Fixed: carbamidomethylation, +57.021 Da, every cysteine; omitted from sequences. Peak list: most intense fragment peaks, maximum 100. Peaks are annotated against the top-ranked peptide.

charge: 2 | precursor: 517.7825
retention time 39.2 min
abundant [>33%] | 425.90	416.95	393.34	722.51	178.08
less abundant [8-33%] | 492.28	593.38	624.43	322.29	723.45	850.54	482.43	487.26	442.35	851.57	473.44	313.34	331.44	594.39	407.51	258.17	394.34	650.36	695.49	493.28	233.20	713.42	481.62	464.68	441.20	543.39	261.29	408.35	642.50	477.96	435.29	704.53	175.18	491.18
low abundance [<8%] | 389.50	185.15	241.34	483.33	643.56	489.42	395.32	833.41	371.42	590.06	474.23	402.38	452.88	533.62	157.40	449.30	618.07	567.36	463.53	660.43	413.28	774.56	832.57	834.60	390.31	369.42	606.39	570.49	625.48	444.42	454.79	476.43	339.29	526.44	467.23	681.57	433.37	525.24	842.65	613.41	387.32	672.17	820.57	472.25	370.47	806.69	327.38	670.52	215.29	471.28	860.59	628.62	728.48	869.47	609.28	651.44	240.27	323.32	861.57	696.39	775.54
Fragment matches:
175.18,y1 +R
322.29,y2 +F
393.34,y3 +A
492.28,y4 +V
593.38,y5 +T
722.51,y6 +E
850.54,y7 +Q
425.90,y7^2
482.43,y8^2 +L
185.15,b2 +AL
313.34,b3 +Q
442.35,b4 +E
543.39,b5 +T
642.50,b6 +V
713.42,b7 +A
860.59,b8 +F
416.95,y7-H2O^2
526.44,b5-NH3
624.43,b6-H2O
695.49,b7-H2O
394.34,y3 iso1
493.28,y4 iso1
594.39,y5 iso1
723.45,y6 iso1
851.57,y7 iso1
Peptide: ALQETVAFR
Certainty: 0.99
Mods: none
Elemental formula: C46H75N13O14
Theoretical neutral mass: 1033.5556 Da
Precursor error: -5.0 ppm
Cleavages seen: 8 of 8
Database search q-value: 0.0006
Source protein: 2-oxoadipate dioxygenase/decarboxylase (hglS, Q88CC1)
Taxon: Pseudomonas putida
Order not fixed by the main ion series: none

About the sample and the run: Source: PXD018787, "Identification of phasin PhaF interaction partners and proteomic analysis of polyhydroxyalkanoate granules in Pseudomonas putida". This sample is of Pseudomonas putida KT2440 origin. Sample details: strain: KT2440; material: PHA granules; medium: M63 nitrogen-limited minimal medium with 15 mM sodium octanoate; time: 24 hours; extract: sucrose gradient granule isolation. For digestion, trypsin was used. Setup: LTQ Orbitrap Velos, CID. Fragment m/z values are accurate only to about 0.5.